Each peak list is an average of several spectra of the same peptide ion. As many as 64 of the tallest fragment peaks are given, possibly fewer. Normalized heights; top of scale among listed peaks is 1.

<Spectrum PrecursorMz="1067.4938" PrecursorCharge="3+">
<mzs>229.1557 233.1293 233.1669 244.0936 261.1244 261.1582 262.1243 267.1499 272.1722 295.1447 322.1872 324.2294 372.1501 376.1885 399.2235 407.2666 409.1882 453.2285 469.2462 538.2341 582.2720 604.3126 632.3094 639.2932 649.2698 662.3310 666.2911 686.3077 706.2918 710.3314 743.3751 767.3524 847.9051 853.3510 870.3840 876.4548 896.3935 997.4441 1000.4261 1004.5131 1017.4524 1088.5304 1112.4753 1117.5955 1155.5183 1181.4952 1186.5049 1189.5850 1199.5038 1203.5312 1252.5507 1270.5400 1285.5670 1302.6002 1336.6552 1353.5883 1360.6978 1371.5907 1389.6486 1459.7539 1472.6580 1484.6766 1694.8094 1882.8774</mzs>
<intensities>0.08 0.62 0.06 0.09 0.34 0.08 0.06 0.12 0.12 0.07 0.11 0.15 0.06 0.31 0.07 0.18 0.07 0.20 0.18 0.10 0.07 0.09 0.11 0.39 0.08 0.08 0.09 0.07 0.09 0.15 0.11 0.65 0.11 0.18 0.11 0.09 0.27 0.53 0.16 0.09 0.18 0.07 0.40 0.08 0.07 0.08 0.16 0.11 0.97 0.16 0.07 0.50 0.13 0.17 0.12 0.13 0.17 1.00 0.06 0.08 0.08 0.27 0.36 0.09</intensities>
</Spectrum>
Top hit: FFNEQGFFWVSTP[Oxidation]LITASDTEGAGEMFR
Confidence: 0.80
Alternatives: FFNEQGFFW[Oxidation]VSTPLITASDTEGAGEMFR (0.20)
Positional isomers that this scan does not fully resolve.
Source protein: Asparagine--tRNA ligase (asnS, P0A8M0) | Residues: 151-178 | Species: Escherichia coli
Peak annotations for the first candidate:
* 244.0936 = int. NE
* 262.1243 = int. FN
* 267.1499 = a2
* 295.1447 = b2
* 322.1872 = y2
* 372.1501 = int. NEQ
* 409.1882 = b3
* 453.2285 = y3
* 538.2341 = b4
* 582.2720 = y4
* 639.2932 = y5
* 649.2698 = b5-NH3
* 666.2911 = b5
* 706.2918 = b6-NH3
* 710.3314 = y6
* 767.3524 = y7
* 853.3510 = b7-NH3
* 870.3840 = b7
* 896.3935 = y8
* 997.4441 = y9
* 1000.4261 = b8-NH3
* 1017.4524 = b8
* 1112.4753 = y10
* 1181.4952 = y11-H2O
* 1186.5049 = b9-NH3
* 1199.5038 = y11
* 1203.5312 = b9
* 1270.5400 = y12
* 1285.5670 = b10-NH3
* 1302.6002 = b10
* 1353.5883 = y13-H2O
* 1371.5907 = y13
* 1472.6580 = b12-H2O
* 1484.6766 = y14

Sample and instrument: In terms of species, the sample is from Escherichia coli. Fragmentation | HCD.